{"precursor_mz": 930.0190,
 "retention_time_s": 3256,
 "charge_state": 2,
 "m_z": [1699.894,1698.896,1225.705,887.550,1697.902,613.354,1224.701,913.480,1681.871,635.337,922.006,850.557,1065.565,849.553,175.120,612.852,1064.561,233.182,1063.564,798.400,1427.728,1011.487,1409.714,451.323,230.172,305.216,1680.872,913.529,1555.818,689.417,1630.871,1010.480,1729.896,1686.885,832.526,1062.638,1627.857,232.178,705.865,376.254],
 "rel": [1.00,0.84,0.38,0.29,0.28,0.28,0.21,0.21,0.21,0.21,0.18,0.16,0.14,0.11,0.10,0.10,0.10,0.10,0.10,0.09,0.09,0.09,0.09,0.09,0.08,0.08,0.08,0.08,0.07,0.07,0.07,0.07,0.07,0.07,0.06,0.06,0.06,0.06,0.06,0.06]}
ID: [+304.2071]-SQDYPDRLEK[+304.2071] (90%)
Modified residues: a TMTpro tag on the N-terminus and a TMTpro tag on K10; Chemical formula: C69[13C]14H133N17[15N]4O26; Calculated mass: 1858.0082 Da; Mass error: +8.2 ppm; Backbone bonds with an ion: 4 of 9; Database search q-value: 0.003; Protein: Regulating synaptic membrane exocytosis protein 1 (Rims1, Q99NE5); Position in protein: 346-355; Residues whose order the peaks leave open: S1-D3, P5-D6, R7-E9
Fragment ions: 1224.70 (y7+), 635.34 (b3+), 849.55 (y4+), 612.85 (y7++), 798.40 (b4+), 451.32 (y1+), 305.22 (intact tag), 1010.48 (b6+), 832.53 (y4-NH3+)

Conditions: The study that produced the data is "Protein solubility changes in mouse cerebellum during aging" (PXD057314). The sample derives from Mus musculus. Sample conditions: run type: fraction series; material: cerebellum; fraction: 54. Proteins were subjected to digestion with trypsin. How were the spectra acquired? On Orbitrap Exploris 480, using HCD.